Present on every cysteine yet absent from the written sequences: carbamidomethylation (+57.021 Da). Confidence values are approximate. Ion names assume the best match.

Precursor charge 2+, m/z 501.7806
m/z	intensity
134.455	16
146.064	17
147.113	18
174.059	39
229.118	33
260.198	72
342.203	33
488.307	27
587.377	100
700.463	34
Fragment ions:
| m/z | ion |
|---|---|
| 147.113 | y1 +K |
| 260.198 | y2 +L |
| 488.307 | y4 +EV |
| 587.377 | y5 +V |
| 700.463 | y6 +L |
| 174.059 | b1 +(+42.01)-M |
| 146.064 | a1 |
| 229.118 | VE internal |
| 342.203 | ELV internal |
Match: (+42.01)-MELVEVLK [0.99]
Chemical formula: C45H79N9O14S; Monoisotopic mass: 1001.5467 Da; Precursor mass error: -0.1 ppm; Explained intensity: 96%; Cleavages seen: 6 of 7; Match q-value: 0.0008; Organism: Mus musculus; Residues the ladder does not order: E5-V6

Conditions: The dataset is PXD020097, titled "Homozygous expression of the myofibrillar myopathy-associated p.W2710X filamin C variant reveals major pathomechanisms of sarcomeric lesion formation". This one is from Mus musculus. The study examines homozygous knock-in mice carrying the myofibrillar myopathy-associated filamin C p.W2711X truncation to uncover mechanisms of sarcomeric lesion formation. Type I and type II fibers were laser-microdissected from soleus muscle of homozygous and wild-type mice and compared by label-free spectral-counting proteomics. Experimental condition: material: soleus muscle fiber sarcoplasm, laser-microdissected; extract: tryptic digest. The protease here was trypsin. Instrument: Q Exactive.